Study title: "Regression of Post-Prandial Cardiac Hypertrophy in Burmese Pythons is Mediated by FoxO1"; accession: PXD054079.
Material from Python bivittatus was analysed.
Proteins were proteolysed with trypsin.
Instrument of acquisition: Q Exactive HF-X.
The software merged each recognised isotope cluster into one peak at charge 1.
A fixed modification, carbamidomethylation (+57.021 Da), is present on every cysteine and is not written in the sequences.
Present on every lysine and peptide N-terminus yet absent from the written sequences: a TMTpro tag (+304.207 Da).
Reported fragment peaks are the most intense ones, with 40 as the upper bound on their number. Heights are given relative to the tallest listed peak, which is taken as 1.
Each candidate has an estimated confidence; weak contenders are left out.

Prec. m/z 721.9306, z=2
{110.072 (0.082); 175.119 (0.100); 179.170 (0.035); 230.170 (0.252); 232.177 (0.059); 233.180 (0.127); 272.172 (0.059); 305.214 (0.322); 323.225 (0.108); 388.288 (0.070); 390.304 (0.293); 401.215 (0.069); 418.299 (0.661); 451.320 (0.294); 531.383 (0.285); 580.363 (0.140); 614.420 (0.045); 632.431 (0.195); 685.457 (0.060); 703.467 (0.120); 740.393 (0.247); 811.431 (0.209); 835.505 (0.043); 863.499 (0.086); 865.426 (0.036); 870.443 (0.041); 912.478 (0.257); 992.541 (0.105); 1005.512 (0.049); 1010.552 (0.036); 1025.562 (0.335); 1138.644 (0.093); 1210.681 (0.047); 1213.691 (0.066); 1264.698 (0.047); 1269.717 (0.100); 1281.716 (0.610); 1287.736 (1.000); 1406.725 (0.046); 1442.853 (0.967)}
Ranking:
1. ILTACEK	firm
Molecular formula: C51[13C]14H113N11[15N]4O18S
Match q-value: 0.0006
Measured neutral mass: 1441.847 Da
Identified fragments: 305.214: tag ion, 390.304: a1, 418.299: b1, 451.320: y1, 531.383: b2, 580.363: y2, 614.420: b3-H2O, 632.431: b3, 685.457: b4-H2O, 703.467: b4, 740.393: y3, 811.431: y4, 835.505: a5, 863.499: b5, 912.478: y5, 992.541: b6, 1025.562: y6, 1442.853: precursor